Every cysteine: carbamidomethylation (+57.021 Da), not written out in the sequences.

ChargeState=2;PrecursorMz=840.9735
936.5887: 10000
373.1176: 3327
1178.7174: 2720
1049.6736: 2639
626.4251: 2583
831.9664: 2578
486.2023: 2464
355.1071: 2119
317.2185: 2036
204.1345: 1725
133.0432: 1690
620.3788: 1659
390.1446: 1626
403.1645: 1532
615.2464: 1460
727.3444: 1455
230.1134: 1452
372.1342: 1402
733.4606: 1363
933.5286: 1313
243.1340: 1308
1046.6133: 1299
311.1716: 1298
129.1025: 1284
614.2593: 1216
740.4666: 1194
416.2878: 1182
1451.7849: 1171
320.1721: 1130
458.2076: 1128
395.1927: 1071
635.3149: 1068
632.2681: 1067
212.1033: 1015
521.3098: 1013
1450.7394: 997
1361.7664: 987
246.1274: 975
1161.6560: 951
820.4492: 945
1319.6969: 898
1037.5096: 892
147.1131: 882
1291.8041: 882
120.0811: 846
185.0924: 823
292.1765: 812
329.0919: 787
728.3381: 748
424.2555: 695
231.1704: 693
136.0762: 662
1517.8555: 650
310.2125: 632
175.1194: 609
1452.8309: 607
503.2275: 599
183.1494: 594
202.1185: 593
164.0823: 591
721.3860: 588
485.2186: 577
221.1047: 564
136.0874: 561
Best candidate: QTCIELPVNPIVLGK
Posterior probability: 99%
Mods: only the fixed ones | Chemical formula: C75H129N19O22S | Intensity explained: 69% | Protein: Ribosome maturation factor RimM (rimM, Q7N799) | Species: Photorhabdus laumondii | Residues the ladder does not order: Q1-T2, P7-V8, P10-I11
Fragment ions: 147.1131 y1; 204.1345 y2; 317.2185 y3; 416.2878 y4; 626.4251 y6; 740.4666 y7; 936.5887 y9; 1049.6736 y10; 1178.7174 y11; 1291.8041 y12; 230.1134 b2; 390.1446 b3; 503.2275 b4; 632.2681 b5; 129.1025 y1-H2O; 212.1033 b2-H2O; 372.1342 b3-H2O; 373.1176 b3-NH3; 485.2186 b4-H2O; 486.2023 b4-NH3; 614.2593 b5-H2O; 615.2464 b5-NH3; 727.3444 b6-H2O; 1037.5096 b9-H2O; 202.1185 a2; 831.9664 prec-H2O++; 243.1340 IE internal; 310.2125 LPV internal; 311.1716 PVN internal; 403.1645 CIE internal; 424.2555 LPVN internal; 521.3098 PVNPI internal; 620.3788 PVNPIV internal; 133.0432 C(cam) immonium; 728.3381 b6-H2O isotope

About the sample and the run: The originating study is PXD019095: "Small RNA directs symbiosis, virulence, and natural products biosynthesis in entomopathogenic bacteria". Sample origin: Photorhabdus laumondii. The digestion used trypsin. The experiment used Q Exactive as its mass spectrometer.